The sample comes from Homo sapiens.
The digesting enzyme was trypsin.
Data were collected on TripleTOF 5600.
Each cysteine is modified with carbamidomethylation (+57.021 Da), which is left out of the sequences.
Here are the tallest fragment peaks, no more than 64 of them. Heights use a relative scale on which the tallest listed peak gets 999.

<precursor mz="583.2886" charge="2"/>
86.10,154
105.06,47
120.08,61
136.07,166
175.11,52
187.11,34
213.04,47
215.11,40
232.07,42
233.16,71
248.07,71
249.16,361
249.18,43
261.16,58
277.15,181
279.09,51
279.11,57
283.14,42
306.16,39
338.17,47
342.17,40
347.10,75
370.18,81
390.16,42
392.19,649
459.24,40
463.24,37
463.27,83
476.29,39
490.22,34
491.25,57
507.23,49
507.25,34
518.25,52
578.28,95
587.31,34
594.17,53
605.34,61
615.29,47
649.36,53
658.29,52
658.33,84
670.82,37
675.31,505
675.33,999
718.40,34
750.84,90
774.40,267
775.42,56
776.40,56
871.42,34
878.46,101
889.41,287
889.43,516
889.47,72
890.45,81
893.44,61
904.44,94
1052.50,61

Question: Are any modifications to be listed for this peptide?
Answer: No modification to report.

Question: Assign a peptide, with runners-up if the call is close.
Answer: LYDVPANSMR
Probability correct: 99%

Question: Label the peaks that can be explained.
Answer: 86.10 imm. L/I | 136.07 imm. Y | 249.16 a2 | 277.15 b2 | 283.14 int PAN | 306.16 y2 | 338.17 y6 2+ | 370.18 int PANS | 392.19 b3 | 490.22 y4-NH3 | 491.25 b4 | 507.23 y4 | 578.28 y5 | 658.29 y6-NH3 | 675.33 y6 | 774.40 y7 | 871.42 y8-H2O | 889.41 y8 | 1052.50 y9

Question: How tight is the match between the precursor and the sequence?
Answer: Computed m/z 583.2871, giving +2.5 ppm error.

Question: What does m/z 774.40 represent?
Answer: What appears at m/z 774.40 is y7, namely the last 7 residues (VPANSMR), charge 1+.

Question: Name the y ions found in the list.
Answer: y2, y4, y5, y6, y7, y8 and y9.

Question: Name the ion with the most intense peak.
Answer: For m/z 675.33, the assignment is y6: the last 6 residues (PANSMR), charge 1+.